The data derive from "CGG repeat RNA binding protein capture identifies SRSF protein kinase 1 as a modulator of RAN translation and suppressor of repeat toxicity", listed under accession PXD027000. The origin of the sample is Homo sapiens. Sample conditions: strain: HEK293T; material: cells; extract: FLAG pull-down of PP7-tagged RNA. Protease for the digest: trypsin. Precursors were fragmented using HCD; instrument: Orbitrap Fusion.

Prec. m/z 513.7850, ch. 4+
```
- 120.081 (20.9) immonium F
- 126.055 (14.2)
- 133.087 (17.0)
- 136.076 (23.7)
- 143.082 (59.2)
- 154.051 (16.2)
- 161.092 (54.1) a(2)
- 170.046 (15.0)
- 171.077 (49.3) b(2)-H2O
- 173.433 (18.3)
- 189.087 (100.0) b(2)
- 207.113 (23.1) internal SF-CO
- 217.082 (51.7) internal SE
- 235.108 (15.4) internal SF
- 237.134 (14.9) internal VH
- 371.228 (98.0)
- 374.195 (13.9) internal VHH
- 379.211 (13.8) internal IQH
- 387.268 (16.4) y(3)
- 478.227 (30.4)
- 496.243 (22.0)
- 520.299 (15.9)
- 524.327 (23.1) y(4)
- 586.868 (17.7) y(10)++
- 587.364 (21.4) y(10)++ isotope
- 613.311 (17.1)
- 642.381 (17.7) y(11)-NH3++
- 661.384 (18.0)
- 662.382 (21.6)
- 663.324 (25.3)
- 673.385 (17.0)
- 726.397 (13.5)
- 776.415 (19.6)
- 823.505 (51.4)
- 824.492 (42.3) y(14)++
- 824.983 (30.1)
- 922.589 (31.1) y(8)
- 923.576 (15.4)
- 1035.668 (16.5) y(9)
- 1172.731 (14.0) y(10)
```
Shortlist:
#1 STSESFIQHIVSLVHHVK[+4.0251] | 0.90
Mods: a SILAC label on K18
Elemental formula: C92H142[2H]4N26O27
Theoretical neutral mass: 2051.1102 Da
Precursor error: +0.3 ppm
Intensity explained: 50%
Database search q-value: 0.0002
From protein: Bcl-2-associated transcription factor 1 (BCLAF1, Q9NYF8)
Protein positions: 600-617
Precursor neutral mass: 2051.111 Da
Order not shown by the fragments: S1-T2, S3-E4, S5-Q8, V11-V14, H16-K18